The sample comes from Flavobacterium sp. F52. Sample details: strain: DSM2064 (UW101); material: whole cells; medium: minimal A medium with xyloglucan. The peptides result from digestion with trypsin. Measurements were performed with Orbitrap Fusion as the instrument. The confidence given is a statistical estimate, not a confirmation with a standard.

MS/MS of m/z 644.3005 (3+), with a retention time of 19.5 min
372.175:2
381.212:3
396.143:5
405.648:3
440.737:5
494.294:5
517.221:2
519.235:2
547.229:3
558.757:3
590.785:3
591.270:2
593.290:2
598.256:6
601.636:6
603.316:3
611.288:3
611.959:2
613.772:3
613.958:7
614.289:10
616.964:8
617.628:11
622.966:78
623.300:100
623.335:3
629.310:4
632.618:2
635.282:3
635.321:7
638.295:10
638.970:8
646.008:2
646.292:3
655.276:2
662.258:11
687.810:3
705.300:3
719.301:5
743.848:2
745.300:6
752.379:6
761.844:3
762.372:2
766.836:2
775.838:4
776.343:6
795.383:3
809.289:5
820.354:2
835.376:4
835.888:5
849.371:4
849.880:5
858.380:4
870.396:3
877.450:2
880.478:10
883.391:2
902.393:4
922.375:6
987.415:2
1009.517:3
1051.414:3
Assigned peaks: precursor-CH4SO^3+i 623.300; precursor-CH4SO^3 622.966; b5 662.258; y7 880.478; precursor-H2O^3 638.295; y10^2 635.321; b5-CH4SO 598.256; b12^2+i 776.343; y6 752.379; b7 922.375; b13^2+i 849.880; b6 809.289; y4 494.294; y7^2 440.737; b11^2 719.301; b6-H2O^2 396.143; b12^2 775.838; b13^2 849.371; b7-CH4SO 858.380; y8 1009.517; b4 547.229; y3 381.212; b8 1051.414; y5 623.335; b8-CH4SO 987.415; a4 519.235; internal EEI 372.175; b12-H2O^2 766.836
Putative peptide: M[Oxidation]RENDM[Oxidation]LEKEEIFSK (confident)
PTMs: oxidation on M1 and oxidation on M6; Molecular formula: C80H131N21O30S2; Theoretical neutral mass: 1929.8812 Da; Error: -0.8 ppm; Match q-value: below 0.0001